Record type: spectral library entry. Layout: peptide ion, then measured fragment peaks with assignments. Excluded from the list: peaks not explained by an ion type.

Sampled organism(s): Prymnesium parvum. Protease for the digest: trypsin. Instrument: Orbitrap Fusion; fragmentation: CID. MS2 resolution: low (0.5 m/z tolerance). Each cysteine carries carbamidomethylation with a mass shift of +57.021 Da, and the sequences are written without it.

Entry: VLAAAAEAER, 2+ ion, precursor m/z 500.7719
175.15   145 "y1"; 185.17   294 "a2"; 213.16   273 "b2"; 284.23   138 "b3"; 304.17   142 "y2"; 327.29   97 "a4"; 355.18   146 "b4"; 375.14   142 "y3"; 394.64   113 "y8 2+"; 398.25   69 "a5"
426.25   293 "b5"; 491.82   999 "precursor-H2O 2+"; 575.27   371 "y5"; 626.28   80 "b7"; 646.34   303 "y6"; 717.37   243 "y7"; 718.29   55 "y7 M+1"; 788.41   860 "y8"; 826.43   50 "b9"
How sure: very strong, 99%

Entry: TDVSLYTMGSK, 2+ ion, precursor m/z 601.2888
217.09   235 "b2"; 288.22   73 "a3"; 291.19   91 "y3"; 316.13   279 "b3"; 385.23   90 "b4-H2O"; 403.28   150 "b4"; 422.27   169 "y4"; 488.29   281 "a5"; 493.28   134 "y9 2+"; 498.26   339 "b5-H2O"
516.24   264 "b5"; 523.24   277 "y5"; 592.30   549 "precursor-H2O 2+"; 661.37   96 "b6-H2O"; 679.35   140 "b6"; 686.36   958 "y6"; 762.38   44 "b7-H2O"; 780.42   42 "b7"; 799.45   362 "y7"; 886.46   999 "y8"
911.36   50 "b8"; 940.42   72 "a9"; 985.56   583 "y9"; 1055.47   48 "b10"
How sure: very strong, 99%

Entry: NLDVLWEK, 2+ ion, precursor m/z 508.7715
200.18   311 "a2"; 211.13   42 "b2-NH3"; 228.15   318 "b2"; 276.22   23 "y2"; 343.29   88 "b3"; 442.23   97 "b4"; 451.79   28 "y7 2+"; 462.25   109 "y3"; 499.78   128 "precursor-H2O 2+"; 555.29   56 "b5"
575.34   158 "y4"; 674.40   161 "y5"; 741.33   39 "b6"; 771.44   24 "y6-H2O"; 789.42   999 "y6"; 790.27   14 "y6 M+1"; 870.47   23 "b7"
How sure: very strong, 99%

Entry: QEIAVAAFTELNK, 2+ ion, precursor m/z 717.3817
258.07   33 "b2"; 261.10   37 "y2"; 354.18   68 "b3-NH3"; 371.13   52 "b3"; 374.16   47 "y3"; 425.21   266 "b4-NH3"; 426.10   37 "b4-NH3 M+1"; 503.37   87 "y4"; 524.32   225 "b5-NH3"; 525.17   58 "b5-NH3 M+1"
532.33   152 "y10 2+"; 541.34   75 "b5"; 595.31   172 "b6-NH3"; 604.44   132 "y5"; 605.25   35 "y5 M+1"; 612.30   71 "b6"; 666.32   126 "b7-NH3"; 667.28   36 "b7-NH3 M+1"; 683.41   88 "b7"; 708.36   999 "precursor-H2O 2+"
734.37   278 "y6-NH3"; 735.34   41 "y6-NH3 M+1"; 751.46   263 "y6"; 813.52   49 "b8-NH3"; 822.46   272 "y7"; 823.44   70 "y7 M+1"; 893.55   540 "y8"; 894.50   165 "y8 M+1"; 913.61   28 "b9-H2O"; 914.54   30 "b9-NH3"
931.50   76 "b9"; 992.60   86 "y9"; 993.58   55 "y9 M+1"; 1063.65   147 "y10"; 1064.51   51 "y10 M+1"; 1176.71   81 "y11"; 1177.71   48 "y11 M+1"
How sure: very strong, 99%